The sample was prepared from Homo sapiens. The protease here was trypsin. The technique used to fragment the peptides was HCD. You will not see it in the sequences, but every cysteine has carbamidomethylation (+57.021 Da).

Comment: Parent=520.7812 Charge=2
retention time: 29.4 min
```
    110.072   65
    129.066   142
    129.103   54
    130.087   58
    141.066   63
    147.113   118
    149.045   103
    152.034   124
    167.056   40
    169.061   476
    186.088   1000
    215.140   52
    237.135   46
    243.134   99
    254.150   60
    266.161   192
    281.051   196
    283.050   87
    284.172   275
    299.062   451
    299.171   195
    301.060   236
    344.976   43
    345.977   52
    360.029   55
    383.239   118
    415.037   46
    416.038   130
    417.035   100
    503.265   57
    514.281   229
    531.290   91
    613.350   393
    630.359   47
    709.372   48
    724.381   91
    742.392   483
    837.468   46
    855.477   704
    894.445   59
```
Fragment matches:
* 147.11 = y(1) +K
* 284.17 = y(2) +H
* 383.24 = y(3) +V
* 514.28 = y(4) +M
* 613.35 = y(5) +V
* 742.39 = y(6) +E
* 855.48 = y(7) +L
* 186.09 = b(2) +GQ
* 299.17 = b(3) +L
* 894.45 = b(8)
* 129.10 = y(1)-H2O
* 130.09 = y(1)-NH3
* 266.16 = y(2)-H2O
* 724.38 = y(6)-H2O
* 837.47 = y(7)-H2O
* 169.06 = b(2)-NH3
* 215.14 = int(LE-CO)
* 237.14 = int(VH)
* 243.13 = int(LE)
* 110.07 = Imm-H
Peptide candidates:
- GQLEVMVHK, probability 0.99
Mods: none
Precursor error: -0.6 ppm
Cleavages seen: 7 of 8
Species: Homo sapiens
Observed mass: 1039.548 Da
Stretches of unproven order: G1-Q2